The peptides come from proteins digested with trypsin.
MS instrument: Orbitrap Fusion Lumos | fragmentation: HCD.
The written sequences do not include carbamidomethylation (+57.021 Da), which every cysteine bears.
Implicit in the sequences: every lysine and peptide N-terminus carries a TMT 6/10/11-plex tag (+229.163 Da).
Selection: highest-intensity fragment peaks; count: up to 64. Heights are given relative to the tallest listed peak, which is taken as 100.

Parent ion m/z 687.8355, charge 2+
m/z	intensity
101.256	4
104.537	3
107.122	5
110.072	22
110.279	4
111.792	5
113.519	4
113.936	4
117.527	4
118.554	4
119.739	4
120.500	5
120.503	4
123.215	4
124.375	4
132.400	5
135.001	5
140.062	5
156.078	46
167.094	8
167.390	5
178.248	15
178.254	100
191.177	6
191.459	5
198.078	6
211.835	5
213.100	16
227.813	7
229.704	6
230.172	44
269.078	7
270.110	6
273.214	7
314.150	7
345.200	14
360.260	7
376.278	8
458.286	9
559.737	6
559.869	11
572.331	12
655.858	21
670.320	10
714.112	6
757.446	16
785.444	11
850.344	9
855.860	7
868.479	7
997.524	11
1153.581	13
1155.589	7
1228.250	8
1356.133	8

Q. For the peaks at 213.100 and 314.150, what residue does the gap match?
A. For a gap of 101.050, the match is threonine (T), with residue mass 101.048.

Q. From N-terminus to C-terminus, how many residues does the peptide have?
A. Length: 10 residues.

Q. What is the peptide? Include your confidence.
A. DLNNVM(+15.99)ETGH (99%)

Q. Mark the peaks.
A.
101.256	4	?
104.537	3	?
107.122	5	?
110.072	22	immonium H
110.279	4	?
111.792	5	?
113.519	4	?
113.936	4	?
117.527	4	?
118.554	4	?
119.739	4	?
120.500	5	?
120.503	4	?
123.215	4	?
124.375	4	?
132.400	5	?
135.001	5	?
140.062	5	?
156.078	46	y1
167.094	8	?
167.390	5	?
178.248	15	?
178.254	100	?
191.177	6	?
191.459	5	?
198.078	6	?
211.835	5	?
213.100	16	y2
227.813	7	?
229.704	6	?
230.172	44	intact tag
269.078	7	?
270.110	6	?
273.214	7	?
314.150	7	y3
345.200	14	b1
360.260	7	?
376.278	8	?
458.286	9	b2
559.737	6	?
559.869	11	?
572.331	12	b3
655.858	21	?
670.320	10	?
714.112	6	?
757.446	16	a5
785.444	11	b5
850.344	9	?
855.860	7	?
868.479	7	b6-CH4SO
997.524	11	b7-CH4SO
1153.581	13	?
1155.589	7	b9-CH4SO
1228.250	8	?
1356.133	8	?

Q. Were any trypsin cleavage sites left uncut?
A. No missed cleavages.